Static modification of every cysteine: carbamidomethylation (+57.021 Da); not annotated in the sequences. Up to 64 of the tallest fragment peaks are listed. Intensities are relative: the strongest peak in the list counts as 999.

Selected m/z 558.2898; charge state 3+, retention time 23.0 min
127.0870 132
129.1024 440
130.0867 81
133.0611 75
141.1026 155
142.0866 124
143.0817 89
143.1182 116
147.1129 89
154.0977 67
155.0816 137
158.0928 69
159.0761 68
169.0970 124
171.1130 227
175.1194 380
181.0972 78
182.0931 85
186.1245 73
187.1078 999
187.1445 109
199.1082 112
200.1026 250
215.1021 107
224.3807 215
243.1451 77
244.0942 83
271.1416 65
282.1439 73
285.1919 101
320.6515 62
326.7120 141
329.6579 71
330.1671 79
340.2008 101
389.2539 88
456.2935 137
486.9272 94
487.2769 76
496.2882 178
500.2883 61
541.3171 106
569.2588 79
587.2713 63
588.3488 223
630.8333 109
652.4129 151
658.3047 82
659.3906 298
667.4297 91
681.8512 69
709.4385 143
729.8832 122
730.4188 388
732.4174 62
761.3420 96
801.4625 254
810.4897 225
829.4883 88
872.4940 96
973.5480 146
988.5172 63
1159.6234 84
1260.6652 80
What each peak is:
| m/z | ion |
|---|---|
| 147.1129 | y1 +K |
| 389.2539 | y3 +NK |
| 588.3488 | y5 +AQ |
| 659.3906 | y6 +A |
| 730.4188 | y7 +A |
| 801.4625 | y8 +A |
| 872.4940 | y9 +A |
| 973.5480 | y10 +T |
| 487.2769 | y10²⁺ |
| 1159.6234 | y12 +GE |
| 1260.6652 | y13 +T |
| 630.8333 | y13²⁺ |
| 729.8832 | y15²⁺ +PT |
| 486.9272 | y15³⁺ |
| 215.1021 | b2 +DV |
| 129.1024 | y1-H2O |
| 130.0867 | y1-NH3 |
| 500.2883 | y4-NH3 |
| 187.1078 | a2 |
| 271.1416 | internal-AAQ |
| 587.2713 | internal-PTTGET |
Suggested sequence: DVPTTGETAAAAAQNKK, 0.99
Formula: C69H117N21O27
Calculated monoisotopic mass: 1671.8428 Da
Intensity explained: 44%
Bonds covered: 11 of 16
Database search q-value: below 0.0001
Order not shown by the fragments: D1-V2, P3-T4, G6-E7, A13-Q14, N15-K16

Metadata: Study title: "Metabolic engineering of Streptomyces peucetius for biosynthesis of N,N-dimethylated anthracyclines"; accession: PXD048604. The biological source of the sample is Streptomyces peucetius subsp. caesius. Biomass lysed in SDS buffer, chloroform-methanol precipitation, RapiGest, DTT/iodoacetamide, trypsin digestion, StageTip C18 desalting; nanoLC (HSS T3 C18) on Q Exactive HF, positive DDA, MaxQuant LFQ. For digestion, trypsin was used. Mass spectrometer: Q Exactive HF. Fragmentation method: HCD.